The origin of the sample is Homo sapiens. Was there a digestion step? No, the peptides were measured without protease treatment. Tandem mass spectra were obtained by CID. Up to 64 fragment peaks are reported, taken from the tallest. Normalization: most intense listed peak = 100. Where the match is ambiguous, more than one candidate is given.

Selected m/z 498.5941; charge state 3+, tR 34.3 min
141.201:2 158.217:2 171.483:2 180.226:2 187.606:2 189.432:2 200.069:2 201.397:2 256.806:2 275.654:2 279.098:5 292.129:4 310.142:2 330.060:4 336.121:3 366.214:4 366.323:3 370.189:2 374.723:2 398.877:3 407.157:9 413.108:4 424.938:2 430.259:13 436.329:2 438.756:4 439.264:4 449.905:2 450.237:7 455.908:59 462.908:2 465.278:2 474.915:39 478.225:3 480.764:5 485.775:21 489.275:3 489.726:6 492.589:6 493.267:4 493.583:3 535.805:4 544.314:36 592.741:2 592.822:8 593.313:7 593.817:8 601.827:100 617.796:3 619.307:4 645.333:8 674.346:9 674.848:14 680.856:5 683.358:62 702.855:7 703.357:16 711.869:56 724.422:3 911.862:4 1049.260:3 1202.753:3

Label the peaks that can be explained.
y6²⁺ 366.214, y7²⁺ 430.259, y9²⁺ 544.314, y10²⁺ 601.827, y11²⁺ 683.358, y11³⁺ 455.908, y12²⁺ 711.869, y12³⁺ 474.915, b3 292.129, b4 407.157, b11²⁺ 617.796, b12²⁺ 674.346, y8-H2O²⁺ 485.775, y9-NH3²⁺ 535.805, y10-H2O²⁺ 592.822, y10-NH3²⁺ 593.313, y11-NH3²⁺ 674.848, y12-H2O²⁺ 702.855, y12-NH3²⁺ 703.357, precursor-H2O³⁺ 492.589, internal YD 279.098, internal GYD 336.121, y10-NH3²⁺+i 593.817

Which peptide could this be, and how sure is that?
AGYDVEKNNSRIK, probability 0.99